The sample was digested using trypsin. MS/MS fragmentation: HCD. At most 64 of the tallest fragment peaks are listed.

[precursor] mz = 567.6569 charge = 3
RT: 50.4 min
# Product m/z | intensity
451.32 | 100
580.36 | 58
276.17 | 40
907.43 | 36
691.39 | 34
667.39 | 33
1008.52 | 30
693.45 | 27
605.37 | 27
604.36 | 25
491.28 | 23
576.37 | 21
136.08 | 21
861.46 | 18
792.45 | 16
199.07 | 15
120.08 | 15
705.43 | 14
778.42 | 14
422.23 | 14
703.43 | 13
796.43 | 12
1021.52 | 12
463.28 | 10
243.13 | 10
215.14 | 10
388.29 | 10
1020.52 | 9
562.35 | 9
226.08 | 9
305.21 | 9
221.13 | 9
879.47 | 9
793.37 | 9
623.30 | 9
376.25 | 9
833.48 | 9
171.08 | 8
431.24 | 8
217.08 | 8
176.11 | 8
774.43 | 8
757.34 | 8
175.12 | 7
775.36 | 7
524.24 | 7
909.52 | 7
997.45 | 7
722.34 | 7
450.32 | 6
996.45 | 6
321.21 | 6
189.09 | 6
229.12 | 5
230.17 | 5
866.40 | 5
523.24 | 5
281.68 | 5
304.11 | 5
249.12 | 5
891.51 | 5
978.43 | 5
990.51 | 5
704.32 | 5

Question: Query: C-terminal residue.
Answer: K, that is, lysine.

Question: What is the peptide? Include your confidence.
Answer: [TMTpro]-ASLDTSELEK[TMTpro]
Probability correct: 99%

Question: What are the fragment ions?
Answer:
| m/z | ion |
|---|---|
| 451.32 | y1 |
| 580.36 | y2 |
| 693.45 | y3 |
| 909.52 | y5 |
| 376.25 | b1 |
| 463.28 | b2 |
| 576.37 | b3 |
| 691.39 | b4 |
| 792.45 | b5 |
| 879.47 | b6 |
| 1008.52 | b7 |
| 562.35 | y2-H2O |
| 281.68 | y2-H2O++ |
| 891.51 | y5-H2O |
| 774.43 | b5-H2O |
| 861.46 | b6-H2O |
| 990.51 | b7-H2O |
| 171.08 | int. TS-H2O |
| 189.09 | int. TS |
| 199.07 | int. DT-H2O |
| 215.14 | int. EL-CO |
| 217.08 | int. DT |
| 229.12 | int. LD |
| 243.13 | int. EL |
| 304.11 | int. DTS |
| 305.21 | whole tag |

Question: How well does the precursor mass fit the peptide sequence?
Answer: The theoretical value, m/z 567.6569, yields a relative error of 0.0 ppm.

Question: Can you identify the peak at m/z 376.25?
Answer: Ion: b1. m/z: 376.25. Corresponds to the first residue (A), charge 1+.

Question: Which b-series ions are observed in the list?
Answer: b1, b2, b3, b4, b5, b6 and b7.

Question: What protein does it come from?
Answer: Triple functional domain protein (Trio, Q0KL02), residues 2121 to 2130.